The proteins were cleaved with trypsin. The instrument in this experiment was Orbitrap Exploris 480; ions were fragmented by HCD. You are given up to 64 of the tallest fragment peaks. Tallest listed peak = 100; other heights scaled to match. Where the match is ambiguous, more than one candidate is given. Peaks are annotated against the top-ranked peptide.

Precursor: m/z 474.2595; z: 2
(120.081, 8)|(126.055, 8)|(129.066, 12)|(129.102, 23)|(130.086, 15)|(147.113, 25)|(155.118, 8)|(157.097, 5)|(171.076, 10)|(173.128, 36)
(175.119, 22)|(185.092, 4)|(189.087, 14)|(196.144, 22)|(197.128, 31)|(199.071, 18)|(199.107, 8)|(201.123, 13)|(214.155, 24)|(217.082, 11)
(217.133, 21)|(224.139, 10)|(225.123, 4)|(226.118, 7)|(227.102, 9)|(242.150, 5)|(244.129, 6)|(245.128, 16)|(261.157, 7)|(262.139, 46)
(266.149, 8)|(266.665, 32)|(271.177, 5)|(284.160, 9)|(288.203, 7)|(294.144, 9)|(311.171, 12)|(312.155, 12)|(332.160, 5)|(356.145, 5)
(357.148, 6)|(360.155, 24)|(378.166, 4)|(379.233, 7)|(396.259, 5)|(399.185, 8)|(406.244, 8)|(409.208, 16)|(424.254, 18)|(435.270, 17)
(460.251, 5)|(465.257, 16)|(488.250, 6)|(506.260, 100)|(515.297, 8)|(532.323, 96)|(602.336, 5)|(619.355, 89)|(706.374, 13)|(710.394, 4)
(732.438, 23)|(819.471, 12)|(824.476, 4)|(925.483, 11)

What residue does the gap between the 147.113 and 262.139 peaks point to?
The two peaks differ by 115.026; this matches aspartate (D), residue mass 115.027.

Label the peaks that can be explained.
147.113,y1
262.139,y2
409.208,y3
506.260,y4
706.374,y6
242.150,b2
129.102,y1-H2O
130.086,y1-NH3
244.129,y2-H2O
488.250,y4-H2O
224.139,b2-H2O
225.123,b2-NH3
311.171,b3-H2O
312.155,b3-NH3
424.254,b4-H2O
214.155,a2
465.257,p-H2O²⁺
173.128,internal LS-CO
201.123,internal LS
217.133,internal PF-CO
245.128,internal PF
360.155,internal PFD
120.081,imm. F

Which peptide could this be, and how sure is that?
QLSIPFDK
ID confidence: fairly confident
Likely co-fragmented peptide: ESISPFLR/2 at m/z 474.76, with y1 175.119, b2 217.082, y2 288.203, y3 435.270, y4 532.323, y5 619.355, y6 732.438, y7 819.471